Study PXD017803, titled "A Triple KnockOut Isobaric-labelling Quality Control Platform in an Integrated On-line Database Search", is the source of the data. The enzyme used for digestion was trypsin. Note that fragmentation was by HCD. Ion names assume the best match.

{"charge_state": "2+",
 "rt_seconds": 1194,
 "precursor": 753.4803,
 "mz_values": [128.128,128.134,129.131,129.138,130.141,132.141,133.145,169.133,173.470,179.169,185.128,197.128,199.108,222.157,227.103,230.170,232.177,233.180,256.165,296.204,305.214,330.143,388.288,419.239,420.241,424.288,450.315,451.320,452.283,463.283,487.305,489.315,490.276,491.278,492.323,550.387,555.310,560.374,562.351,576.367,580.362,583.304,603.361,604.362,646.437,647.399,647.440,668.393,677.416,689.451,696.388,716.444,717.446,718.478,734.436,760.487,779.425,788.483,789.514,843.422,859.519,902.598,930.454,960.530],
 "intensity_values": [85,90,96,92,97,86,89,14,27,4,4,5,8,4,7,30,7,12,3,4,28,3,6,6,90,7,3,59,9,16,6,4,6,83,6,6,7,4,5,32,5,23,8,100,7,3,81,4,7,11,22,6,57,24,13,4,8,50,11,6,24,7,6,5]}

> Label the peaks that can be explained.
y1 +K(itraq8) = 451.320, y2 +V = 550.387, y3 +P = 647.440, y4 +A = 718.478, y5 +A = 789.514, y6 +I = 902.598, b1 +(itraq8)-D = 420.241, b2 +A = 491.278, b3 +I = 604.362, b4 +I = 717.446, b5 +A = 788.483, b6 +A = 859.519, a2 = 463.283, a3 = 576.367, a4 = 689.451, a5 = 760.487, int. IAA = 256.165, whole tag = 305.214

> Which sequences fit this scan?
(itraq8)-DAIIAAPVK(itraq8) (confident)

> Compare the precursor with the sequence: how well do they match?
+1.5 ppm, based on a calculated m/z of 753.4792.

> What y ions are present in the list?
y1, y2, y3, y4, y5 and y6.

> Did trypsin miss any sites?
Missed sites: 0.